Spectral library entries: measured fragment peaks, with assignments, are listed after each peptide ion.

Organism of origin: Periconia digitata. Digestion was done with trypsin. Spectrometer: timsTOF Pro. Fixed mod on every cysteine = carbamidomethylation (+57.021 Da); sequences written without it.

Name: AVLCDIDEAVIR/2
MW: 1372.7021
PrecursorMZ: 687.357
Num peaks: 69
246.120 13
274.119 17 LC internal
288.198 29 y_2
301.220 23
332.435 12
373.181 33
387.267 27 y_3
389.143 118 LCD internal
415.176 11 DEAV internal
444.226 54 b_4
446.163 14
458.303 54 y_4
468.239 14
474.243 30
486.157 16
488.212 18 VLCD internal
502.233 34 LCDI internal
518.241 11
527.229 10
549.295 12
551.259 11
559.251 69 b_5
573.246 27
587.347 166 y_5
593.795 14 y_10-NH3^2
603.234 12
617.250 11
633.222 24
644.342 22 a_6
652.833 11
654.316 11 b_6-H2O
655.826 11
672.332 34 b_6
680.368 18
689.327 15
694.344 12
702.373 500 y_6
712.348 26
714.287 12
730.345 23
746.300 18
788.332 13
803.329 16
808.408 11
815.454 351 y_7
817.340 37
826.445 12
848.472 11
898.398 16 b_8-H2O
912.485 13 y_8-H2O
916.401 18 b_8
917.404 38
930.485 739 y_8
933.763 10
960.415 11
987.438 31 b_9
1072.490 29 y_9-H2O
1090.513 943 y_9
1103.436 12
1114.595 11
1168.575 18
1185.596 11 y_10-H2O
1203.601 999 y_10
1206.579 12
1213.565 13
1303.674 41
1312.663 29
1373.697 251 precursor
2179.743 14
Probability correct: 99%

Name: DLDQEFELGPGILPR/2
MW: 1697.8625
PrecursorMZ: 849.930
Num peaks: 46
229.115 120 b_2
252.358 11
272.169 86 y_2
361.168 53
385.246 243
385.382 14
513.264 15
523.555 12
566.207 104
573.223 134
575.241 151
575.631 86
584.214 96 b_5-NH3
601.244 239 b_5
620.258 99
634.265 83
652.405 442 y_6
653.420 95
665.530 13
706.257 36
709.436 999 y_7
730.289 215 b_6-H2O
731.283 18 b_6-NH3
733.336 101
748.335 207
762.323 93
822.515 493 y_8
825.559 108
857.045 14
862.393 34
877.353 320 b_7
937.438 86
951.557 129 y_9
956.400 64
961.158 14
966.502 66
990.456 130 b_8
1047.464 65 b_9
1062.611 43
1086.514 138
1098.618 246 y_10
1100.595 133
1102.727 81
1227.669 134 y_11
1395.159 17
1697.857 466
Probability correct: 99%